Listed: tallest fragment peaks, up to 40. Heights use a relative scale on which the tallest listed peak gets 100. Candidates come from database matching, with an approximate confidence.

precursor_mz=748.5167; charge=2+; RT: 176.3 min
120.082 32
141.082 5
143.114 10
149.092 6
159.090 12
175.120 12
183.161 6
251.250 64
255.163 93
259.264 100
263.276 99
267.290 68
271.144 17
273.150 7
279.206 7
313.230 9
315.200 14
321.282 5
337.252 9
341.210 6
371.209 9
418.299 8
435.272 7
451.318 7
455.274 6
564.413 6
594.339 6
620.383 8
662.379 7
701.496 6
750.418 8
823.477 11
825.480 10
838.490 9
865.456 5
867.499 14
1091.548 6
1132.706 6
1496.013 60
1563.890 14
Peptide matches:
1. (+304.21)-LLGLLLPLLAR, fairly high, 90%
Molecular formula: C66[13C]7H131N15[15N]2O15
Theoretical neutral mass: 1495.0186 Da
Error: +0.2 ppm
Explained intensity: 3%
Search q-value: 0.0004
Protein match: Importin-4 isoform X1 (Ipo4, A0A9J7HGI5)
Protein positions: 941-951
Precursor neutral mass: 1495.019 Da
Order not fixed by the main ion series: L2-L4, L5-A10
What each peak is:
ion	m/z
y1	175.120
b1	418.299
b4	701.496

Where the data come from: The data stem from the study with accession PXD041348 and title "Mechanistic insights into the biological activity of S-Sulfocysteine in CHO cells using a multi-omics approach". Sample: Cricetulus griseus. The sample: run type: fraction series; strain: CHO-K1 GS; material: cells; extract: tryptic peptides, high pH reversed-phase fraction; fraction: fraction 4. Peptides were produced with trypsin as the protease. Spectrometer: timsTOF Pro.